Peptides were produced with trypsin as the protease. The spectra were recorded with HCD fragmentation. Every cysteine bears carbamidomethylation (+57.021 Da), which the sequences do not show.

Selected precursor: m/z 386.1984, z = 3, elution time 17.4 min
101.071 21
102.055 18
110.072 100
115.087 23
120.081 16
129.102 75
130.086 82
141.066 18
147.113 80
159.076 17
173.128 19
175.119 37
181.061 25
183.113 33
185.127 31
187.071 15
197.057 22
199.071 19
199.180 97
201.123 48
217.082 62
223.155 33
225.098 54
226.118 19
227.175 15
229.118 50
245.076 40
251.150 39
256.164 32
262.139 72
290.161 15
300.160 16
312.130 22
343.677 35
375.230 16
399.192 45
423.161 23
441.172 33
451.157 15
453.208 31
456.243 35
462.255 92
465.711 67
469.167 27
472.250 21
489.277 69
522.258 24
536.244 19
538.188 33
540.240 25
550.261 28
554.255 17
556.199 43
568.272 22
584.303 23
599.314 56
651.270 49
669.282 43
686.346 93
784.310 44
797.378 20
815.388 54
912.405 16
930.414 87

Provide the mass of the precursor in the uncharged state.
From (m/z − 1.00728) × 3 we get 1155.573 Da.

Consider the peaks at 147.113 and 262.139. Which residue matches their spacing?
They sit 115.026 apart, and that matches aspartate (D) (residue mass 115.027).

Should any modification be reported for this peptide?
Nope.

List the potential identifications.
ILDESHSIDK (0.99)

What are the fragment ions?
ion	m/z
Imm-E	102.055
Imm-H	110.072
y1-H2O	129.102
y1-NH3	130.086
y1	147.113
internal SI-CO	173.128
internal SI-H2O	183.113
internal ES-H2O	199.071
a2	199.180
internal SI	201.123
internal ES	217.082
internal SH	225.098
b2	227.175
internal LD	229.118
internal DE	245.076
y2	262.139
y5²⁺	300.160
internal SHS	312.130
y6²⁺	343.677
y7-H2O²⁺	399.192
internal ESHS	441.172
internal HSID	453.208
y4	462.255
y8²⁺	465.711
internal DESH	469.167
y9²⁺	522.258
y5	599.314
y6	686.346
y7-H2O	797.378
y7	815.388
y8-H2O	912.405
y8	930.414